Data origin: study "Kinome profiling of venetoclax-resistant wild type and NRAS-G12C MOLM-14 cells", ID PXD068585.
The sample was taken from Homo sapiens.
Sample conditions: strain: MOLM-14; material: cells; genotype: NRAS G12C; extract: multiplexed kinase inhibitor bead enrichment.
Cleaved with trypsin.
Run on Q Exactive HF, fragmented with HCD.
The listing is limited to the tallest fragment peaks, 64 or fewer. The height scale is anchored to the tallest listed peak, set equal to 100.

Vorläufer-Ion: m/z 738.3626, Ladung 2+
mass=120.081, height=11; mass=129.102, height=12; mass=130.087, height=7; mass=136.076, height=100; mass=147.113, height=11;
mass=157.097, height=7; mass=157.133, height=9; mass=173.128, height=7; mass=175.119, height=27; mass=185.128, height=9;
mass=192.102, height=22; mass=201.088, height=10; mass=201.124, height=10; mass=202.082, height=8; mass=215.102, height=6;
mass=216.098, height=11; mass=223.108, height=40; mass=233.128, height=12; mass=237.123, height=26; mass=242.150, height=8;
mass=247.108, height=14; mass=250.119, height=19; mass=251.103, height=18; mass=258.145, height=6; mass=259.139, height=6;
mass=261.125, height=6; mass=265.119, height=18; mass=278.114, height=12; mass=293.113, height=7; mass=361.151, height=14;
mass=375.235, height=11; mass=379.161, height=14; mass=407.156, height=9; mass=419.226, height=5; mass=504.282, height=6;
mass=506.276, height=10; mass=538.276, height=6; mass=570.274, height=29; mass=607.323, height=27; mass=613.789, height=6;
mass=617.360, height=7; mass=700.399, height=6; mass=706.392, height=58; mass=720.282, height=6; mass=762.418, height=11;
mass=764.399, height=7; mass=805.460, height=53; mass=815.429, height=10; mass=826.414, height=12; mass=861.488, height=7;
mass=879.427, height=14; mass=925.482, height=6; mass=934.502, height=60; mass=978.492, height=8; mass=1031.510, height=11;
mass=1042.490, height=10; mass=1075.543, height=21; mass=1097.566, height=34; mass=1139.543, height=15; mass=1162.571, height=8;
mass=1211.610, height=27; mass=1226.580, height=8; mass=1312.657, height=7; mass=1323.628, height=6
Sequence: YTNYEVVTMVTR
Probability correct: 99%
Close rivals: none
Mods: none; Calculated mass: 1474.7126 Da; Intensity explained: 58%; Cleavages seen: 10 of 11; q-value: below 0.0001; Protein's organism: Homo sapiens; Precursor neutral mass: 1474.711 Da; Order taken from the database: V10-T11
Peaks accounted for:
| m/z | ion |
|---|---|
| 136.076 | imm. Y |
| 173.128 | internal VT-CO |
| 175.119 | y1 |
| 201.124 | internal VT |
| 216.098 | internal TN |
| 237.123 | a2 |
| 247.108 | b2-H2O |
| 250.119 | internal NY-CO |
| 259.139 | y2-NH3 |
| 265.119 | b2 |
| 278.114 | internal NY |
| 293.113 | internal YE |
| 361.151 | b3-H2O |
| 375.235 | y3 |
| 379.161 | b3 |
| 407.156 | internal NYE |
| 506.276 | y4 |
| 607.323 | y5 |
| 706.392 | y6 |
| 805.460 | y7 |
| 934.502 | y8 |
| 1097.566 | y9 |
| 1211.610 | y10 |
| 1312.657 | y11 |
Likely interfering peptide: SYSPYDM(ox)LESIR, 2+, precursor 738.84. Ions: b2 251.103, y5 617.360, y6 764.399, y7 879.427, y8 1042.490, y9 1139.543, y10 1226.580